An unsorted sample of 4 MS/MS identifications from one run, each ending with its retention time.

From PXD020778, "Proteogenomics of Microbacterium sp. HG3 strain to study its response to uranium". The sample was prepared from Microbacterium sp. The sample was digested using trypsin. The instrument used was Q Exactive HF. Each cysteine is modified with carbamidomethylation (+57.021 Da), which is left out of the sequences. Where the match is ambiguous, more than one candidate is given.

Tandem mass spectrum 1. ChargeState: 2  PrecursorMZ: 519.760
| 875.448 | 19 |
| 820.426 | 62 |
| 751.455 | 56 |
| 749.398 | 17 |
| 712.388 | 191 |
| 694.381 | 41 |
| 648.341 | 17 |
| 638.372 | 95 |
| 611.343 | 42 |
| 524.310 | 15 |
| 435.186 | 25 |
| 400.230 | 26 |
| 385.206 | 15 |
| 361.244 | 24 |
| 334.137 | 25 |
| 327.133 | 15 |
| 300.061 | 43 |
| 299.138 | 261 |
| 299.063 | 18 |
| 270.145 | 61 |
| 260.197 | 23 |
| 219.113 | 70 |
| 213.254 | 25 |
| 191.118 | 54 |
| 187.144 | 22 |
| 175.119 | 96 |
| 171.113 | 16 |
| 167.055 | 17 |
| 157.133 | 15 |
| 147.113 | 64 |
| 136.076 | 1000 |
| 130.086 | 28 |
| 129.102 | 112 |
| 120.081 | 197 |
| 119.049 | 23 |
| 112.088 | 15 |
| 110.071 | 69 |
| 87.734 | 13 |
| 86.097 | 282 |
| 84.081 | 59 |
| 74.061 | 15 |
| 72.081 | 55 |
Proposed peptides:
1) YYTSYTLK [0.99]
Fragment matches: 136.076 -> immonium Y, 86.097 -> immonium L/I, 299.138 -> a2, 712.388 -> y6, 129.102 -> y1-H2O, 147.113 -> y1, 84.081 -> immonium K-NH3, 611.343 -> y5, 694.381 -> y6-H2O, 130.086 -> y1-NH3, 361.244 -> y3, 260.197 -> y2, 875.448 -> y7, 74.061 -> immonium T, 524.310 -> y4, 327.133 -> b2
Recorded at 33.4 min

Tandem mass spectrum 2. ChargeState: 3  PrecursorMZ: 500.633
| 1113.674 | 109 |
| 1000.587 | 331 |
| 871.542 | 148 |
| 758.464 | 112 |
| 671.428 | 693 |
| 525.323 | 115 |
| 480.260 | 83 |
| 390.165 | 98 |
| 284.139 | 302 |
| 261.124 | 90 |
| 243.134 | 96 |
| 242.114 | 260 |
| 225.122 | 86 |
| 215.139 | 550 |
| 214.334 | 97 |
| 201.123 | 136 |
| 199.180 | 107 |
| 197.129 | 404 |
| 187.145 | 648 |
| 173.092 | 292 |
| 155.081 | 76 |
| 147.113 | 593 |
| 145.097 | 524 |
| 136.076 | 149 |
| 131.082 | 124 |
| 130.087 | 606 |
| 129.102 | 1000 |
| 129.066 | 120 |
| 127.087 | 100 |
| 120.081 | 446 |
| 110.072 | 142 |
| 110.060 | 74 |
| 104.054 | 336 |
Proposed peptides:
1) ATTLIESLPWLKK [0.99]
Fragment matches: 129.102 -> y1-H2O, 671.428 -> y5, 130.087 -> y1-NH3, 147.113 -> y1, 145.097 -> a2, 1000.587 -> y8, 173.092 -> b2, 871.542 -> y7, 525.323 -> PWLK internal, 1113.674 -> y9, 155.081 -> b2-H2O
Recorded at 79.3 min

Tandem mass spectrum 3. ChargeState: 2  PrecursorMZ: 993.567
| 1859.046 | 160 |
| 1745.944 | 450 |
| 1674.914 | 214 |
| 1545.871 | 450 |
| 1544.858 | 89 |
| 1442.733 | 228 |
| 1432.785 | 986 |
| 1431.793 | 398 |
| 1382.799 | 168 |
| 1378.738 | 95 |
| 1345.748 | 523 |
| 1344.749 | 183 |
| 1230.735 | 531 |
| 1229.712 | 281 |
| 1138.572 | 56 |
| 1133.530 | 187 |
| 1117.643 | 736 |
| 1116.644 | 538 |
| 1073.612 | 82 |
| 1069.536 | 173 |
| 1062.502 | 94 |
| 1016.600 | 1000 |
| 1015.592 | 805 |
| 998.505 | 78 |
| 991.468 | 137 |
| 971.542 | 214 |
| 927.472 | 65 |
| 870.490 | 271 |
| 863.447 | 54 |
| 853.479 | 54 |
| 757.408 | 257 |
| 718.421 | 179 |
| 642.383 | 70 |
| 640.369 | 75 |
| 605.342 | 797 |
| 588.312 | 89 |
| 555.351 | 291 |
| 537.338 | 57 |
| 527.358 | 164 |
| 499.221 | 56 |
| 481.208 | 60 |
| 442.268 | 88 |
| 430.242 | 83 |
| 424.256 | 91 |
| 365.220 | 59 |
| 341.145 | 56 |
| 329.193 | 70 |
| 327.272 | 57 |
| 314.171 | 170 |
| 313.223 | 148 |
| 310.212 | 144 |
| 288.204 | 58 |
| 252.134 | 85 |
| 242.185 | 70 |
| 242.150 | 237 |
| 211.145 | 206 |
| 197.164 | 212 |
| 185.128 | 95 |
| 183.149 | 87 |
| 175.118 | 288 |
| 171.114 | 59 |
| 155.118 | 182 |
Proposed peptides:
1) KLAELSDITPSLLPGYLR [0.99]
Fragment matches: 1016.600 -> y9 iso1, 1015.592 -> y9, 605.342 -> y5, 1117.643 -> y10 iso1, 1116.644 -> y10, 1431.793 -> y13, 555.351 -> b5, 175.118 -> y1, 1229.712 -> y11, 870.490 -> b8, 757.408 -> b7, 971.542 -> b9, 1344.749 -> y12, 718.421 -> y6, 314.171 -> LAE internal, 527.358 -> a5, 313.223 -> b3, 424.256 -> b4-H2O, 1544.858 -> y14, 588.312 -> y5-NH3, 442.268 -> b4, 242.185 -> b2, 642.383 -> b6, 288.204 -> y2, 537.338 -> b5-H2O, 853.479 -> b8-NH3
Recorded at 89.8 min

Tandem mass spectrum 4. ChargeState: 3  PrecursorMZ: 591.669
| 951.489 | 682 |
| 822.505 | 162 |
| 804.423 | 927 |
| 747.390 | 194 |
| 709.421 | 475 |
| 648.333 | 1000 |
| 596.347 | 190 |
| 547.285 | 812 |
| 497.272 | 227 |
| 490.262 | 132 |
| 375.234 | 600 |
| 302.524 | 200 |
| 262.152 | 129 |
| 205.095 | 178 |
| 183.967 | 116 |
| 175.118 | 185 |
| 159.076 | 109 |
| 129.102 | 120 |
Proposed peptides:
1) IAGPSALVIFGVTGDLSR [0.99]
Fragment matches: 648.333 -> y6, 804.423 -> y8, 547.285 -> y5, 951.489 -> y9, 375.234 -> y3, 709.421 -> b8, 497.272 -> b6, 747.390 -> y7, 175.118 -> y1, 205.095 -> FG internal, 822.505 -> b9, 490.262 -> y4, 262.152 -> y2, 159.076 -> SA internal
Recorded at 105.6 min